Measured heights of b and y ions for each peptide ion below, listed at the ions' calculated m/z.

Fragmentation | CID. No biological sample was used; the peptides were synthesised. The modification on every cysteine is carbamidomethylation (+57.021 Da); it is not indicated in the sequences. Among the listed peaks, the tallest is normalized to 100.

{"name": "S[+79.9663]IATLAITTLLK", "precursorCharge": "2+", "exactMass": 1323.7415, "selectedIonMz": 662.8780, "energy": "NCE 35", "mz_array": [260.197,281.090,352.127,373.281,380.252,436.794,453.174,474.329,487.318,522.837,566.259,575.376,579.379,637.296,688.460,750.380,759.497,851.427,872.582,952.475,973.629,1044.666,1065.559,1178.643], "intensity_array": [16.00,9.00,29.00,14.00,2.00,5.00,13.00,50.98,5.00,12.00,9.00,91.02,7.00,10.00,49.00,3.00,100.00,6.00,45.00,6.00,58.01,32.01,4.00,10.00], "ann": ["y2","b2","b3","y3","y7 2+","y8 2+","b4","y4","y9 2+","y10 2+","b5","y5","y11 2+","b6","y6","b7","y7","b8","y8","b9","y9","y10","b10","b11"]}

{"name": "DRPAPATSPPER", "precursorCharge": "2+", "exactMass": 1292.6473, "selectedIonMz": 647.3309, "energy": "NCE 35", "mz_array": [272.135,427.722,498.267,511.767,589.817,686.347,796.395,854.437,1022.527,1119.543], "intensity_array": [5.00,1.00,3.00,1.00,100.00,1.00,5.00,5.00,20.00,6.00], "ann": ["b2","y8 2+","y4","y10 2+","y11 2+","y6","b8","y8","y10","b11"]}

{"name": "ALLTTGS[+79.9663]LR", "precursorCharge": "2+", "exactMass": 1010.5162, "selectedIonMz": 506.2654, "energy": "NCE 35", "mz_array": [175.119,185.128,288.203,298.213,357.663,399.260,414.205,455.201,470.747,500.308,512.223,557.329,613.271,714.318,827.402,837.412], "intensity_array": [6.00,26.00,7.00,28.00,4.00,25.00,100.00,10.00,6.00,4.00,5.00,3.00,37.99,79.00,46.00,2.00], "ann": ["y1","b2","y2","b3","y6 2+","b4","y7 2+","y3","y8 2+","b5","y4","b6","y5","y6","y7","b8"]}

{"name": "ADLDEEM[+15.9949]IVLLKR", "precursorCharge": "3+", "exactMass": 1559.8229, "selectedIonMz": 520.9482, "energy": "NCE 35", "mz_array": [187.071,265.195,300.155,415.182,416.298,444.789,509.310,573.831,631.345,687.887,745.400], "intensity_array": [6.00,2.00,3.00,3.00,4.00,1.00,21.00,38.99,64.99,100.00,15.00], "ann": ["b2","y4 2+","b3","b4","y3","y7 2+","y8 2+","y9 2+","y10 2+","y11 2+","y12 2+"]}

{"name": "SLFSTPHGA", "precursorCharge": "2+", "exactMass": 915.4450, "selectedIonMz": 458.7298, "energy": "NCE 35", "mz_array": [201.123,284.135,348.192,358.672,381.188,385.695,414.206,415.214,435.224,482.236,536.271,569.268,716.336,827.405], "intensity_array": [35.01,2.00,17.00,35.01,11.00,1.00,16.00,7.00,7.00,10.00,3.00,42.99,100.00,1.00], "ann": ["b2","y3","b3","y7 2+","y4","b7 2+","b8 2+","y8 2+","b4","y5","b5","y6","y7","b8"]}